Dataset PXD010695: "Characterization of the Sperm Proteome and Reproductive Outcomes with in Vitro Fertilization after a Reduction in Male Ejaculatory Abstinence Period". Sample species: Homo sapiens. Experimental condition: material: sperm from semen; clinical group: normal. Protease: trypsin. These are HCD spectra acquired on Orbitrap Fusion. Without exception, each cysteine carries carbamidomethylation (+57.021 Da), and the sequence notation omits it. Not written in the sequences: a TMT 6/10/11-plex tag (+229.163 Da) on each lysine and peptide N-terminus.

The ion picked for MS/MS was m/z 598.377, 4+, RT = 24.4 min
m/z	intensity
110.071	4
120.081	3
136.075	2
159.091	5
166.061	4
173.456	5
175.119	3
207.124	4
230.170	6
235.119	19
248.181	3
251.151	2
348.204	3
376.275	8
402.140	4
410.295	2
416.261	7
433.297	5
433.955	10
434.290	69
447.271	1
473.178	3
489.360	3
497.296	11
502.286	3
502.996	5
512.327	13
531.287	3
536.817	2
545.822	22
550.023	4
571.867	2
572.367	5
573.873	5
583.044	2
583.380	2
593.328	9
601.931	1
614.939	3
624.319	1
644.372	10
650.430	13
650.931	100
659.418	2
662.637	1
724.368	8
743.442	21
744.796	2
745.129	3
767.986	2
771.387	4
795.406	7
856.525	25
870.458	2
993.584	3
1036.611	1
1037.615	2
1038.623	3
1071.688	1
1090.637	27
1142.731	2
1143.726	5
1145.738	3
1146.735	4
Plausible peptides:
1. KAGKLDPHLVLDQLR: 99%
Mods: only the fixed ones
Elemental formula: C100[13C]12H191N26[15N]3O27
Monoisotopic mass: 2389.4778 Da
Intensity explained: 70%
Cleavages seen: 8 of 14
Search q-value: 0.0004
Taxon: Homo sapiens
Interpreted peaks:
110.071: Imm-H
175.119: y1
207.124: internal-PH-CO
230.170: cleaved tag
235.119: internal-PH
251.151: internal-HL
348.204: internal-PHL
416.261: y3
434.290: b6^3+
447.271: internal-PHLV
497.296: y8^2+
512.327: b8^3+
531.287: y4
536.817: y9-H2O^2+
545.822: y9^2+
550.023: b9^3+
583.044: b10^3+
583.380: b10^3+ isotope
644.372: y5
650.931: b6^2+
743.442: y6
767.986: b8^2+
856.525: y7
993.584: y8
1090.637: y9